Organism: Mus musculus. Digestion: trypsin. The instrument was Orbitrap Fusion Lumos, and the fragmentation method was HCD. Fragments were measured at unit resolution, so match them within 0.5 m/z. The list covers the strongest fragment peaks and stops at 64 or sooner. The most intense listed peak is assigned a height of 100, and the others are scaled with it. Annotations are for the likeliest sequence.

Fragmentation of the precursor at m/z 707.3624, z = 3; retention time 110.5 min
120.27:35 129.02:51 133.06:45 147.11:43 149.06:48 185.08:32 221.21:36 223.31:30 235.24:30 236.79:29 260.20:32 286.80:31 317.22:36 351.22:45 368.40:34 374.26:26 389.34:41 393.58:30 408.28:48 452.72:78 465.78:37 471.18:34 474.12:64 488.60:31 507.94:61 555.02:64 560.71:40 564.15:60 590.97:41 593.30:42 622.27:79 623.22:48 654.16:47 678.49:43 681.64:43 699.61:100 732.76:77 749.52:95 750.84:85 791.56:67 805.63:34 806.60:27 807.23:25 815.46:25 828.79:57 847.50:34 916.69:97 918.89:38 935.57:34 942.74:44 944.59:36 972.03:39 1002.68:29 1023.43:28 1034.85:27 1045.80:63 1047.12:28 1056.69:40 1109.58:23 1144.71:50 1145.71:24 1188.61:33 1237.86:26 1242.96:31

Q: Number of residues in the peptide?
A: 18 residues.

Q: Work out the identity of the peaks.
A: 147.11 (y1 +K), 260.20 (y2 +L), 916.69 (y7), 1045.80 (y8 +E), 1144.71 (y9 +V), 471.18 (b5), 286.80 (b6^2 +T), 847.50 (b8 +FQ), 807.23 (b14^2), 389.34 (y3-H2O), 120.27 (imm. F), 1145.71 (y9 iso1)

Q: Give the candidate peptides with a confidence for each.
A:
1. DGKGLTFQEVENFFTFLK 99%